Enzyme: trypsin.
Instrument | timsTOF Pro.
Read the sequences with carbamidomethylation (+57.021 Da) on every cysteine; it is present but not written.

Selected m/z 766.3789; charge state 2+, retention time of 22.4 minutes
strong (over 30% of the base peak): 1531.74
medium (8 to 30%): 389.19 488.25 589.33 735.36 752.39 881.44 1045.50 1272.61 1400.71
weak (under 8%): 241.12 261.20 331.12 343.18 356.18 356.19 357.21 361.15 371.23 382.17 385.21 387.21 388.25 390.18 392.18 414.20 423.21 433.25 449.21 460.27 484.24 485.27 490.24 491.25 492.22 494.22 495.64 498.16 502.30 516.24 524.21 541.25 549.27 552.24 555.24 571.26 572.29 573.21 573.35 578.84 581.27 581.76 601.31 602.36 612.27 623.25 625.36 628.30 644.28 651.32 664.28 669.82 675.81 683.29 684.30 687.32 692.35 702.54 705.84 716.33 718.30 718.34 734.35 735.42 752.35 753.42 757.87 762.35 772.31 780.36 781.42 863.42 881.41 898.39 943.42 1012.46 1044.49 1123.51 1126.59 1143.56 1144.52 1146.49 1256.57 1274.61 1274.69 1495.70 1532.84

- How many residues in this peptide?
  12 residues in total.

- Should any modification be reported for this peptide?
  No.

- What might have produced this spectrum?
  * MKEVYEYSNQLK, near certain

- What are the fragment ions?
  1531.74 precursor
1400.71 y11
881.44 y7
389.19 b3
752.39 y6
589.33 y5
1272.61 y10
488.25 b4
735.36 y6-NH3
1044.49 y8
1143.56 y9
757.87 precursor-NH3²⁺
780.36 b6
502.30 y4
651.32 b5
943.42 b7
371.23 y3-NH3
356.19 int. NQL
392.18 int. EVY
628.30 y10-NH3²⁺
572.29 y9²⁺
863.42 y7-H2O
555.24 int. VYEY
1012.46 b8-H2O
762.35 b6-H2O
388.25 y3
485.27 y4-NH3
357.21 int. KEV
382.17 b6-NH3²⁺
692.35 y11-NH3²⁺

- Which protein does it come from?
  2-isopropylmalate synthase (leuA, Q57BV2), residues 325 to 336.

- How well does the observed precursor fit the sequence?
  Calc. m/z 766.3767, error +2.9 ppm.

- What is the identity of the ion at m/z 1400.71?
  The ion at m/z 1400.71 is y11, corresponding to the last 11 residues (KEVYEYSNQLK), charge 1+.

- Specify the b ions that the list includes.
  b3, b4, b5, b6 and b7.